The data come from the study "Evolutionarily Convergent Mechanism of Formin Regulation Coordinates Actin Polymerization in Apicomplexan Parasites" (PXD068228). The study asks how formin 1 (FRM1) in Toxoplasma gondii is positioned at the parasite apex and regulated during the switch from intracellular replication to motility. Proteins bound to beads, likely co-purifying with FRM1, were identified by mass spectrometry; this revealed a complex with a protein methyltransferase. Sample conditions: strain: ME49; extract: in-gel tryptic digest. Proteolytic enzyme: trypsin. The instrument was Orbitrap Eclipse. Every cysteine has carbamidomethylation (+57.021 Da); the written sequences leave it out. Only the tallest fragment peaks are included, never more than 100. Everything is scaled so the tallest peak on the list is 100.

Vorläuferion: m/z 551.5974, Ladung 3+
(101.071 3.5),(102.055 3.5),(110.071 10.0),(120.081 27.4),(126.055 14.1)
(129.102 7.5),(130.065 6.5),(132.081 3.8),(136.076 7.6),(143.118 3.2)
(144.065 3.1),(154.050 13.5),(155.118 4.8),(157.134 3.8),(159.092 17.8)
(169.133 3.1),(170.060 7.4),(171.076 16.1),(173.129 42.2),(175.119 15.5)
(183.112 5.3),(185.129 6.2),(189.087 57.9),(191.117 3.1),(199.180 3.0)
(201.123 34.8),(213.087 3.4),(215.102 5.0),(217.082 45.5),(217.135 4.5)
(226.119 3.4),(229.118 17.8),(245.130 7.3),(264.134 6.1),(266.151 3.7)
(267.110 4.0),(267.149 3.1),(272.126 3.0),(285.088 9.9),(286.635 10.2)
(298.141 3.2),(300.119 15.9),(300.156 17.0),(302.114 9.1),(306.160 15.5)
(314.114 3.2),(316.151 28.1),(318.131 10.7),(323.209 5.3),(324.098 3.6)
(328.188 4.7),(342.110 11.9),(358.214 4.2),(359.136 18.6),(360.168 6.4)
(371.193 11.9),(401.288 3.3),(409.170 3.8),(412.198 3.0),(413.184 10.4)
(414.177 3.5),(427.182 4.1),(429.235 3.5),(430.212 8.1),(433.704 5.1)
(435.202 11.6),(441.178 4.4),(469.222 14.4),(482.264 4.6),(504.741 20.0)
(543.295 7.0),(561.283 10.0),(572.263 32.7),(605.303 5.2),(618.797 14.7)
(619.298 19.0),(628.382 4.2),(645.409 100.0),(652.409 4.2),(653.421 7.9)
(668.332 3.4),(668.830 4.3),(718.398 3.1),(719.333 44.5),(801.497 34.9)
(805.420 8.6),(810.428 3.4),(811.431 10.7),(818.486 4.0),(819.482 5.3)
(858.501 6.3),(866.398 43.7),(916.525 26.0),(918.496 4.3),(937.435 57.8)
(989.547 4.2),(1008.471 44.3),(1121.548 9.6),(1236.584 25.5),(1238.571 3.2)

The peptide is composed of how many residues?
Residue count: 14.

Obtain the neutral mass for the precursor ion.
In daltons, 1651.770, from (m/z − 1.00728) × 3.

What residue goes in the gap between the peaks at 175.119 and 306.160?
For a gap of 131.041, the match is methionine (M), with residue mass 131.040.

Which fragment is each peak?
imm E at 102.055; imm H at 110.071; imm F at 120.081; internal LA-CO at 157.134; internal TV-CO at 173.129; y1 at 175.119; internal TV-H2O at 183.112; internal LA at 185.129; a2 at 189.087; internal TV at 201.123; internal VD at 215.102; b2 at 217.082; internal DL at 229.118; internal HE at 267.110; y4++ at 286.635; internal TVD-H2O at 298.141; b3-H2O at 300.119; internal DLA at 300.156; y2 at 306.160; internal TVD at 316.151; b3 at 318.131; internal VDL at 328.188; y5++ at 360.168; internal DLAA at 371.193; internal FHE at 414.177; internal TVDL at 429.235; y6++ at 433.704; y3 at 435.202; y7++ at 469.222; y8++ at 504.741; y9++ at 561.283; y4 at 572.263; y10++ at 618.797; y10++ M+1 at 619.298; y11++ at 668.332; y11++ M+1 at 668.830; y5 at 719.333; y6 at 866.398; y7 at 937.435; y8 at 1008.471; y9 at 1121.548; y10 at 1236.584

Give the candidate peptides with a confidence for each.
SETVDLAAFFHEMR
Certainty: 99%
Lower-ranked matches: none

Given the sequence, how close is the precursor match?
The m/z calculates to 551.5961, so the error is +2.4 ppm.

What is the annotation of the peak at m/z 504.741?
m/z 504.741, ion y8++, the last 8 residues (AAFFHEMR), charge 2+.

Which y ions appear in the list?
y1, y2, y3, y4, y5, y6, y7, y8, y9, y10 and y11.

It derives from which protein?
Eukaryotic initiation factor-5, putative (TGME49_244650, A0A125YV35), residues 275 to 288.